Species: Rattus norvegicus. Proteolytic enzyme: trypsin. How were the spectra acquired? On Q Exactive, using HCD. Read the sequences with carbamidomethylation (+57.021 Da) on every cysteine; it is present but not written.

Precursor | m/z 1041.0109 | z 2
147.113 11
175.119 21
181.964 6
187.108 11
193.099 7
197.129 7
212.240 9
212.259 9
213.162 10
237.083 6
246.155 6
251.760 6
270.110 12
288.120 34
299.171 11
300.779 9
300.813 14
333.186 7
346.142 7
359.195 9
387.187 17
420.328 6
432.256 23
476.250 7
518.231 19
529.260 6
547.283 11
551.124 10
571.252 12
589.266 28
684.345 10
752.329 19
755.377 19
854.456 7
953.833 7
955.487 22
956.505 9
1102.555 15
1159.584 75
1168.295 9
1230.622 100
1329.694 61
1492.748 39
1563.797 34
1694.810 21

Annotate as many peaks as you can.
175.12: y1 +R, 246.16: y2 +A, 333.19: y3 +S, 432.26: y4 +V, 547.28: y5 +D, 684.35: y6 +H, 755.38: y7 +A, 854.46: y8 +V, 955.49: y9 +T, 1102.56: y10 +F, 1159.58: y11 +G, 1230.62: y12 +A, 1329.69: y13 +V, 1492.75: y14 +Y, 1563.80: y15 +A, 1694.81: y16 +M, 288.12: b3 +ATD, 387.19: b4 +V, 518.23: b5 +M, 589.27: b6 +A, 752.33: b7 +Y, 270.11: b3-H2O, 571.25: b6-H2O, 359.20: a4, 187.11: VS internal, 346.14: DVM internal

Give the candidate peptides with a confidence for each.
ATDVMAYVAGFTVAHDVSAR, probability 99%

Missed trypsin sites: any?
No.

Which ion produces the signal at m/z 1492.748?
The signal at m/z 1492.748 is annotated y14: the last 14 residues (YVAGFTVAHDVSAR), charge 1+.